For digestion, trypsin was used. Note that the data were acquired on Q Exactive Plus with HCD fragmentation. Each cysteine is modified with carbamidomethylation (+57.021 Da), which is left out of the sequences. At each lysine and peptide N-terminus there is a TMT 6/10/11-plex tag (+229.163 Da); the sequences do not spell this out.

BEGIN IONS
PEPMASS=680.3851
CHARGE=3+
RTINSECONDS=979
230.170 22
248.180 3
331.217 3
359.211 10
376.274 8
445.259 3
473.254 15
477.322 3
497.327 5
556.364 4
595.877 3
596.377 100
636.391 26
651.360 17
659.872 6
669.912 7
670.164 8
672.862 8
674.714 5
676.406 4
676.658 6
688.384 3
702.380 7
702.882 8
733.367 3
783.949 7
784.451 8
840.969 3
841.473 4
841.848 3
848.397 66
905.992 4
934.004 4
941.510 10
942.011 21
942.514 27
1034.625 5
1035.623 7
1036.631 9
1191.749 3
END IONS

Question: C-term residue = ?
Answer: K, that is, lysine.

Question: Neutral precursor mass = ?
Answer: A neutral mass of 2038.133 Da follows from (m/z − 1.00728) × 3.

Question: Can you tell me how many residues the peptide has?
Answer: Residues: 11.

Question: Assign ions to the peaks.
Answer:
- whole tag, 230.170
- a1, 331.217
- b1, 359.211
- y1, 376.274
- a2, 445.259
- b2, 473.254
- y4(2+), 497.327
- internal PTK, 556.364
- y6(2+), 596.377
- y3, 636.391
- parent-NH3(3+), 674.714
- b8(2+), 702.380
- b8(2+)+i, 702.882
- b4, 733.367
- y9(2+), 783.949
- y9(2+)+i, 784.451
- y10(2+), 840.969
- y10(2+)+i, 841.473
- b5, 848.397
- y6, 1191.749

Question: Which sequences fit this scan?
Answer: ENPYDPTKPYK [confident]

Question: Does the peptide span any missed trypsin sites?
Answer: Missed sites: 0.

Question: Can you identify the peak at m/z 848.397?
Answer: m/z 848.397 represents b5, namely the first 5 residues (ENPYD), charge 1+.